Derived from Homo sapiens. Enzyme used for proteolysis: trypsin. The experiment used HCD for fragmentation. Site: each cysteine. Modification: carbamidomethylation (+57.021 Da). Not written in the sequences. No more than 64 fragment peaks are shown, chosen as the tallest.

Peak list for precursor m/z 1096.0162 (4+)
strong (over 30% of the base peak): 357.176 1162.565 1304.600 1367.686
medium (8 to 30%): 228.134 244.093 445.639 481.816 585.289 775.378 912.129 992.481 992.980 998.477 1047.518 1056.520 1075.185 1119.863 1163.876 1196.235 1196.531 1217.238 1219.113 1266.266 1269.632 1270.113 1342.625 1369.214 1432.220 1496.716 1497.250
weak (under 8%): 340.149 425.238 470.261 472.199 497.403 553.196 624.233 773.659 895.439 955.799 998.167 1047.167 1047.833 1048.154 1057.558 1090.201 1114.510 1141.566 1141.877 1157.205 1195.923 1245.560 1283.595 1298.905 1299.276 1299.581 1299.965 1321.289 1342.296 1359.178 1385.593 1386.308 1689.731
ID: LNEIDFYEAFM[Oxidation]EEPVTIPDKPNSEEEIVNFVEEHRR (90%)
PTMs: oxidation on M11 | Formula: C194H290N48O66S | Monoisotopic mass: 4380.0532 Da | Precursor mass error: -4.0 ppm | Matched intensity: 66% | Backbone bonds with an ion: 15 of 35 | From protein: Calsequestrin-1 (CASQ1, P31415) | Location: 226-261 | Taxon: Homo sapiens | Order not fixed by the main ion series: L1-N2, Y7-E8, A9-F10, P14-V15, P18-D19, P21-R36
Ions assigned:
y16++: 992.48
y17++: 1056.52
y19++: 1162.57
y19+++: 775.38
y20++: 1219.11
y21++: 1269.63
y23++: 1367.69
y23+++: 912.13
y24++: 1432.22
y25++: 1496.72
y25+++: 998.17
y26+++: 1047.17
y28+++: 1119.86
y30+++: 1217.24
y31+++: 1266.27
y32+++: 1304.60
y33+++: 1342.30
b2: 228.13
b3: 357.18
b4: 470.26
b5: 585.29
y17-H2O++: 1047.52
y23-NH3++: 1359.18
b3-NH3: 340.15
int NE: 244.09
int FM[Oxidation]EE: 553.20
y16++ isotope: 992.98
y33+++ isotope: 1342.63